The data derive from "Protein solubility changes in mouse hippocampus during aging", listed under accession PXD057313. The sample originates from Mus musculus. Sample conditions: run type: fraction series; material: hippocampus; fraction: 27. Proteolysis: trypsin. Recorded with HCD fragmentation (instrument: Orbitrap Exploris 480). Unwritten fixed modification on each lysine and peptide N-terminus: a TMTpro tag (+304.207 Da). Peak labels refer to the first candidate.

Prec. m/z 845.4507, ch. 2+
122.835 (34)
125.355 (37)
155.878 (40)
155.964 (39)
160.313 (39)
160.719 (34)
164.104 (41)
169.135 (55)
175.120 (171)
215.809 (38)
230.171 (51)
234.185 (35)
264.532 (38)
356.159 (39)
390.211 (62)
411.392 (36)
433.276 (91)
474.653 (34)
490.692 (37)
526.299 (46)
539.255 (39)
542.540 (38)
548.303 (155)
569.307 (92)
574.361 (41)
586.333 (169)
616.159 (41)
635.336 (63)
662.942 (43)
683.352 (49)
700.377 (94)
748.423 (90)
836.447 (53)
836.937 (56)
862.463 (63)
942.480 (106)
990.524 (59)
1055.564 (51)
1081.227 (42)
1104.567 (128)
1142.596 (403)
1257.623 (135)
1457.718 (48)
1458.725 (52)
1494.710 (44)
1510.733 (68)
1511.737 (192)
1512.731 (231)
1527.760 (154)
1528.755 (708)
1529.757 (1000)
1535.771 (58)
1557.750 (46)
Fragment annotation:
175.12,y1
390.21,y3
586.33,y5
700.38,y6
942.48,y8
1055.56,y9
1142.60,y10
1257.62,y11
433.28,b1
548.30,b2
635.34,b3
748.42,b4
862.46,b5
990.52,b6
1104.57,b7
569.31,y5-17
683.35,y6-17
836.45,parent-18^2
836.94,parent-17^2
Likeliest peptide: QDSLNQNPVSQR
Confidence in the match: very high, 99%
Not ruled out: n/a
Mods: only the fixed ones
Calculated mass: 1688.8767 Da
Matched intensity: 37%
Cleavages seen: 9 of 11
Taxon: Mus musculus
Residues whose order the peaks leave open: P8-V9, S10-Q11